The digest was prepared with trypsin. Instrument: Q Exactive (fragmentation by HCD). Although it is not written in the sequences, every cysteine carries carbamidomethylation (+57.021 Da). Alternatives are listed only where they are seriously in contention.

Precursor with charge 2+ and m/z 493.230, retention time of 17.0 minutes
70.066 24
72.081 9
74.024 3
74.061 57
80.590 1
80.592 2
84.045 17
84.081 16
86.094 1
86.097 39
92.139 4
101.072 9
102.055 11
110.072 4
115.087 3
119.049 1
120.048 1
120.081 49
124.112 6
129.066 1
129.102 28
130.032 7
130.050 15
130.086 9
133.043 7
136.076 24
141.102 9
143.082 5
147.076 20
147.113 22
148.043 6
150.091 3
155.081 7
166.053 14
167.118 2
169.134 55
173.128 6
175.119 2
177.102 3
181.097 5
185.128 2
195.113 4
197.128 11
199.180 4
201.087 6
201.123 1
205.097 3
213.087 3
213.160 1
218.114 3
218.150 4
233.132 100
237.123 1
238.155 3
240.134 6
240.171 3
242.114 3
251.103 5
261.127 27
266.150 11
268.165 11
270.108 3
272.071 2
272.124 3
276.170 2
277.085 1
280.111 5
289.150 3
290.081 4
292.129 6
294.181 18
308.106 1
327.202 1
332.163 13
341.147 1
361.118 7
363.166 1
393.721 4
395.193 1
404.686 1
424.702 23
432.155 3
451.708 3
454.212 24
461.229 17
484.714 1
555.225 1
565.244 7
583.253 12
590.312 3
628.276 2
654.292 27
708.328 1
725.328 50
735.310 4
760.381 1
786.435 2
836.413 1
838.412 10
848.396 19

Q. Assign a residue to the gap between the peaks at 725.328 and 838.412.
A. The residue mass of leucine or isoleucine (L/I) is 113.084, which matches the gap of 113.084.

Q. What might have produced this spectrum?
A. M[Oxidation]LAAECFK
Confidence: very high, 99%
Not ruled out: -

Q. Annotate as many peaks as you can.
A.
  84.045 Imm-E-H2O
  84.081 Imm-K-NH3
  86.097 Imm-L/I
  102.055 Imm-E
  115.087 internal AA-CO
  120.048 a1
  120.081 Imm-F
  129.102 y1-H2O
  130.086 y1-NH3
  133.043 Imm-C(cam)
  143.082 internal AA
  147.113 y1
  185.128 internal LA
  197.128 b2-CH4SO
  201.087 internal AE
  233.132 a2
  261.127 b2
  268.165 b3-CH4SO
  272.071 internal EC-H2O
  272.124 internal AAE
  276.170 y2-H2O
  280.111 internal CF-CO
  290.081 internal EC
  292.129 y4^2
  294.181 y2
  308.106 internal CF
  332.163 b3
  361.118 internal AEC
  363.166 y6^2
  432.155 internal AAEC
  454.212 y3
  461.229 prec-CH4SO^2
  484.714 prec-NH3^2
  565.244 y4-H2O
  583.253 y4
  628.276 b6-CH4SO
  654.292 y5
  725.328 y6
  838.412 y7

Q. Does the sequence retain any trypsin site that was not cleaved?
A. No, none.

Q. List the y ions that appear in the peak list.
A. y1, y2, y3, y4, y5, y6 and y7.

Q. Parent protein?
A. Tyrosine--tRNA ligase (tyrS, L7VLL2, Thermoclostridium stercorarium), residues 148 to 155.

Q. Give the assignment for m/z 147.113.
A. m/z: 147.113 | Ion: y1 | Description: the last residue (K), charge 1+